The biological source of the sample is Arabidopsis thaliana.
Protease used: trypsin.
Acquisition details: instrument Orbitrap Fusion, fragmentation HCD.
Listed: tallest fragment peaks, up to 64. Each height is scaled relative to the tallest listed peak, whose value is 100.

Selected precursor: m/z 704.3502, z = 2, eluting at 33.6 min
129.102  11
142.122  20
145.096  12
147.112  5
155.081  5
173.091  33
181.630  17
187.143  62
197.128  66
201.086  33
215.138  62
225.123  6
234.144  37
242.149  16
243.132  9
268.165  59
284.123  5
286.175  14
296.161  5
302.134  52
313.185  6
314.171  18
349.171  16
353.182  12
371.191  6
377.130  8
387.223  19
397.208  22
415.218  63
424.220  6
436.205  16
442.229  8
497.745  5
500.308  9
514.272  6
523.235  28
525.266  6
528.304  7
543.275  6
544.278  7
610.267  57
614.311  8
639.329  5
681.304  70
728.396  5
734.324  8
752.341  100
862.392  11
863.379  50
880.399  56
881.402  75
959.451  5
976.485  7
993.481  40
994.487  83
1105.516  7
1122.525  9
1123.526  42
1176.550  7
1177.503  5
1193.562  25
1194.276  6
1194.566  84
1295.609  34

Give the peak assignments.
{"y1 +K": 147.112, "y2 +S": 234.144, "y3 +D": 349.171, "y4 +S": 436.205, "y5 +S": 523.235, "y6 +S": 610.267, "y7 +A": 681.304, "y8 +A": 752.341, "y9 +Q": 880.399, "y10 +L": 993.481, "y11 +E": 1122.525, "y12 +A": 1193.562, "b2 +IT": 215.138, "b3 +A": 286.175, "b4 +E": 415.218, "b5 +L": 528.304, "y1-H2O": 129.102, "y8-H2O": 734.324, "y9-H2O": 862.392, "y9-NH3": 863.379, "b2-H2O": 197.128, "b3-H2O": 268.165, "b4-H2O": 397.208, "b6-NH3": 639.329, "a2": 187.143, "a4": 387.223, "a5": 500.308, "int. TA-CO": 145.096, "int. TA-H2O": 155.081, "int. TA": 173.091, "int. AE": 201.086, "int. EL-H2O": 225.123, "int. LQ": 242.149, "int. EL": 243.132, "int. TAE-H2O": 284.123, "int. AEL-H2O": 296.161, "int. TAE": 302.134, "int. LQA": 313.185, "int. AEL": 314.171, "int. ELQ-H2O": 353.182, "int. ELQ": 371.191, "int. SSSD": 377.130, "int. AELQ": 442.229}

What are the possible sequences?
1. ITAELQAASSSDSK (very high, 99%)

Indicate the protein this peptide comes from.
Beta carbonic anhydrase 2, chloroplastic (BCA2, P42737), residues 106 to 119 (other genes whose proteins hold it: 5).